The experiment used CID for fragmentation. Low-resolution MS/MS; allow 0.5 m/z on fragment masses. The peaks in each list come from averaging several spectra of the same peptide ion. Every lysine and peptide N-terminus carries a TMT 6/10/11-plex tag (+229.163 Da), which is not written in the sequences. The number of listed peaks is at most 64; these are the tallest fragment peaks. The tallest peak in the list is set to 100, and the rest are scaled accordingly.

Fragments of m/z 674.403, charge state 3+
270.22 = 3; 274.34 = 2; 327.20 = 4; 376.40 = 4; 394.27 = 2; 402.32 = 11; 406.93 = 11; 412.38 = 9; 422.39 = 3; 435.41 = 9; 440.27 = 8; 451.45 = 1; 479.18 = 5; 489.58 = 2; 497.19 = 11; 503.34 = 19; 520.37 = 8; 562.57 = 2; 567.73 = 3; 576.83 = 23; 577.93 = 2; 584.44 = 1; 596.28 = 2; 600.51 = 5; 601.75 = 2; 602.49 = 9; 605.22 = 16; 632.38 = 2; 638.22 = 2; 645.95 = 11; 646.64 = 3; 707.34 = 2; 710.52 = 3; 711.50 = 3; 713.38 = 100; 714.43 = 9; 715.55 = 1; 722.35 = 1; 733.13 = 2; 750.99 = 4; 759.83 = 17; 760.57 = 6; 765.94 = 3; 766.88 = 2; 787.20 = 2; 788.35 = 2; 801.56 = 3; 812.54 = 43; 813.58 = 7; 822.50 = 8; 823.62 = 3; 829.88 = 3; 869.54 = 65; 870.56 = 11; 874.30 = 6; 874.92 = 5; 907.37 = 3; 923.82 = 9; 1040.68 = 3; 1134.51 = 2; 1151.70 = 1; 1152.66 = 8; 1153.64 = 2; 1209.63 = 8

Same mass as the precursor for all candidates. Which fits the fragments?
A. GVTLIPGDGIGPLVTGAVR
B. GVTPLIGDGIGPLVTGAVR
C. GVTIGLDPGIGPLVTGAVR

A fits best. b and y ions with a match: 16 for A, 14 for B and 14 for C.

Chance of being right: 0.99
Matched peaks:
- y2+, 274.34
- y4+, 402.32
- y5+, 503.34
- y6+, 602.49
- y8+, 812.54
- y8++, 406.93
- y9+, 869.54
- y9++, 435.41
- y15++, 711.50
- b4+, 600.51
- b5+, 713.38
- b10+, 1152.66
- b10++, 576.83
- b11+, 1209.63
- b11++, 605.22
- b13++, 710.52
- b18++, 923.82
- y3-H2O+, 327.20
- y14-H2O++, 645.95
- b14-H2O++, 750.99
- b15-H2O++, 801.56
- y11++ or b9++, 520.37
- b14++ or y16-NH3++, 759.83
- b5+ isotope, 714.43
- y8+ isotope, 813.58
- y9+ isotope, 870.56
- b10+ isotope, 1153.64